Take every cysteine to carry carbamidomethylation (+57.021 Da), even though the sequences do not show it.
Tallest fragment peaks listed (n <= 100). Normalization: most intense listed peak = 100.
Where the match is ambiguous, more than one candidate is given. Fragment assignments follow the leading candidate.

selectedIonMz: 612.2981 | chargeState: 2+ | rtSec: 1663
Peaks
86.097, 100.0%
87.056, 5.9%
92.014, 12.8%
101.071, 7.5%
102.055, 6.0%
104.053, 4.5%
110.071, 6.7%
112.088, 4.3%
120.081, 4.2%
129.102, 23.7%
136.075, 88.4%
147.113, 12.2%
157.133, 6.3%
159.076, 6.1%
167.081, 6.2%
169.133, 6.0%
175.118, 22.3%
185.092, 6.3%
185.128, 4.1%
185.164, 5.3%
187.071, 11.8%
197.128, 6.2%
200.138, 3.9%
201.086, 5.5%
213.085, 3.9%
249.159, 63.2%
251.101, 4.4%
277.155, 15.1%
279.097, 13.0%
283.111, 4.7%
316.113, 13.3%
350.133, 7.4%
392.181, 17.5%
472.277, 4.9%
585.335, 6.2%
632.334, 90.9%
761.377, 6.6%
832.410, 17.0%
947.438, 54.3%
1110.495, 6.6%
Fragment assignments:
175.118  y1
632.334  y6
761.377  y7
832.410  y8
947.438  y9
1110.495  y10
277.155  b2
392.181  b3
249.159  a2
159.076  internal-DA-CO
169.133  internal-PV-CO
187.071  internal-DA
197.128  internal-PV
201.086  internal-AE
251.101  internal-YD-CO
279.097  internal-YD
316.113  internal-DAE
350.133  internal-YDA
86.097  L/I immonium
102.055  E immonium
112.088  R-NH3 immonium
136.075  Y immonium
Putative peptide: LYDAEPVSSSR (prob. 99%)
Chemical formula: C52H82N14O20 | Calculated mass: 1222.5830 Da | Mass error: -1.1 ppm | Explained intensity: 81% | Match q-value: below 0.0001 | Measured neutral mass: 1222.582 Da

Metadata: The biological material was derived from Phaeocystis antarctica. Tryptic digests of culture proteins; trap and C18 reverse-phase nano-LC (140 min gradient) on a Q Exactive Orbitrap, data-dependent top-10 MS2, label-free. Proteins were digested with trypsin. The spectra were recorded on Q Exactive.